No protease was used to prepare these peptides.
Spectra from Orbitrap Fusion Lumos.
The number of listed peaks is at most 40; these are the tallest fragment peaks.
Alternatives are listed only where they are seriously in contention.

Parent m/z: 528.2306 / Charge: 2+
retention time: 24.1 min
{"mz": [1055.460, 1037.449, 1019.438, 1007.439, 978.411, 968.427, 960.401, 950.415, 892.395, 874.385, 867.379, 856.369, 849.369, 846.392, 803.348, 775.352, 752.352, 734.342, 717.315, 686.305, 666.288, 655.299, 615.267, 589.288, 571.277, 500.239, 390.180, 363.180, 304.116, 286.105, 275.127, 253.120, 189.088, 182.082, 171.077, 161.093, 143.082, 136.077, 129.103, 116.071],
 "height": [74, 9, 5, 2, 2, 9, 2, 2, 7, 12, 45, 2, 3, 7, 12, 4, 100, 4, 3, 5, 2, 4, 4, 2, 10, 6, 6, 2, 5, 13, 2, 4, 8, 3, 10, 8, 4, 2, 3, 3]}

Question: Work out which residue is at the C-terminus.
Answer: Residue: tyrosine (Y).

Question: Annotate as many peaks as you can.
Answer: 752.352: y(6) | 1055.460: parent | 867.379: y(7) | 286.105: b(3)-18 | 874.385: b(8) | 803.348: b(7) | 171.077: b(2)-18 | 571.277: int(PQHHA) | 968.427: y(8) | 189.088: b(2) | 161.093: a(2) | 846.392: a(8) | 390.180: y(3) | 500.239: int(PQHH) | 304.116: b(3) | 253.120: y(2) | 655.299: y(5) | 775.352: a(7) | 182.082: y(1) | 849.369: y(7)-18 | 950.415: y(8)-18 | 275.127: int(HH) | 363.180: int(PQH) | 666.288: b(6) | 856.369: b(8)-18 | 136.077: imm Y

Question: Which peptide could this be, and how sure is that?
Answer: STDPQHHAY (99%)

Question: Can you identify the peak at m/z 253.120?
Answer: What appears at m/z 253.120 is y(2), namely the last 2 residues (AY), charge 1+.

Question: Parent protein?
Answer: Chondroitin sulfate proteoglycan 4 (CSPG4, Q6UVK1), residues 745 to 753.

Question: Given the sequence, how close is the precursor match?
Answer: Calculation gives m/z 528.2307, hence an error of -0.2 ppm.